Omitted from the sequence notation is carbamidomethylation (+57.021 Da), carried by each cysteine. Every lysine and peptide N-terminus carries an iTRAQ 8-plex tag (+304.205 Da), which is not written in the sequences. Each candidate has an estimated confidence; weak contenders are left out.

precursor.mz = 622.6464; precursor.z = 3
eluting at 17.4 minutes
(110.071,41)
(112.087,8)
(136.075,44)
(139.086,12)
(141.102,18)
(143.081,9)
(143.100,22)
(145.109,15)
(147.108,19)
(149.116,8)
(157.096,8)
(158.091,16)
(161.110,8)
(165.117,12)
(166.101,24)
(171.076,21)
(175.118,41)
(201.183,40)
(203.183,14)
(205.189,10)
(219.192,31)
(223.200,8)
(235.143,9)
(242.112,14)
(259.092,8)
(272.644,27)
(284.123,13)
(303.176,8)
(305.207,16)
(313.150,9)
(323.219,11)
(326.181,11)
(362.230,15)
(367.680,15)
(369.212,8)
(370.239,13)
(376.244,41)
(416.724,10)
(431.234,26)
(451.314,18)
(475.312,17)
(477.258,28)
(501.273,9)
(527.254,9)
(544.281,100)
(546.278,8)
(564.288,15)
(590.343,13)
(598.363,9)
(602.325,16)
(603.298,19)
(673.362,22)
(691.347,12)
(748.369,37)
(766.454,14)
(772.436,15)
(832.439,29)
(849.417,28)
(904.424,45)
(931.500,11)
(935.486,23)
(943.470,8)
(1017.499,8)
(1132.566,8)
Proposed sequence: GDSGP(+15.99)P(+15.99)GLTGFP(+15.99)GAAGR (confidence 0.75); else something else (confidence 0.25)
Precursor neutral mass: 1864.917 Da
Annotated peaks: 544.281 (y6), 904.424 (b7), 175.118 (y1), 748.369 (y8), 477.258 (b2), 849.417 (y9), 272.644 (y6^2), 431.234 (y5), 603.298 (b4-H2O), 158.091 (y1-NH3), 564.288 (b3), 362.230 (b1), 242.112 (int P(+15.99)GA), 284.123 (int GP(+15.99)P(+15.99)), 691.347 (y7), 527.254 (y6-NH3), 313.150 (int P(+15.99)GAA), 303.176 (y3), 112.087 (imm. R-NH3), 1017.499 (b8), 1132.566 (y12), 546.278 (b3-H2O)

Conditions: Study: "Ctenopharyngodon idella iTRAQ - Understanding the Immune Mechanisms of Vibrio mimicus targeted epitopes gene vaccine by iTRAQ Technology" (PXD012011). Sample species: Ctenopharyngodon idella. Enzyme used for proteolysis: trypsin. The experiment used Q Exactive as its mass spectrometer.